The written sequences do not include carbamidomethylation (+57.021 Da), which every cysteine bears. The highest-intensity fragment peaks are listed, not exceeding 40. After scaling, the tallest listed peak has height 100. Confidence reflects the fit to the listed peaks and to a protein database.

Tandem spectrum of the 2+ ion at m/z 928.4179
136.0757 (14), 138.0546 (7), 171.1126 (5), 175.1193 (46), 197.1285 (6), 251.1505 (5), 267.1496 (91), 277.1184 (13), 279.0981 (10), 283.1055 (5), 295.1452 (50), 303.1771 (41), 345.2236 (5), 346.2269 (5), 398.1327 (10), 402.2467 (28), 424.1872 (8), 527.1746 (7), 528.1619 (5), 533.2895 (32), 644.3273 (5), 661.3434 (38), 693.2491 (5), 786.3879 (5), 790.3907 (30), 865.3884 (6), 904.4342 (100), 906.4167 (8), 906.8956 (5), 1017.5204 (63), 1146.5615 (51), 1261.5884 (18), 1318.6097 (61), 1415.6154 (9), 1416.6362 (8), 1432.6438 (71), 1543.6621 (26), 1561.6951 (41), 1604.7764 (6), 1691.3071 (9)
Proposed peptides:
1. FFENGDELNEQMVQR: very strong, 99%
Molecular formula: C79H118N22O28S
Calculated monoisotopic mass: 1854.8207 Da
Explained intensity: 84%
Backbone bonds with an ion: 13 of 14
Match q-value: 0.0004
Precursor neutral mass: 1854.821 Da
Order not fixed by the main ion series: none
Labelled peaks: 175.12 [y1] | 267.15 [a2] | 277.12 [internal-FE] | 295.15 [b2] | 303.18 [y2] | 402.25 [y3] | 424.19 [b3] | 533.29 [y4] | 661.34 [y5] | 693.25 [b6-NH3] | 790.39 [y6] | 904.43 [y7] | 1017.52 [y8] | 1146.56 [y9] | 1261.59 [y10] | 1318.61 [y11] | 1415.62 [y12-NH3] | 1416.64 [y12-NH3+i] | 1432.64 [y12] | 1561.70 [y13]

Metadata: Species of origin: Enterobacter cloacae. Sample conditions: strain: ATCC 23355; material: cell lysate; extract: streptavidin enrichment of click-labelled proteins. Protease: trypsin. Tandem mass spectra were obtained on Q Exactive Plus. Note that fragments of known charge are reported as if singly charged.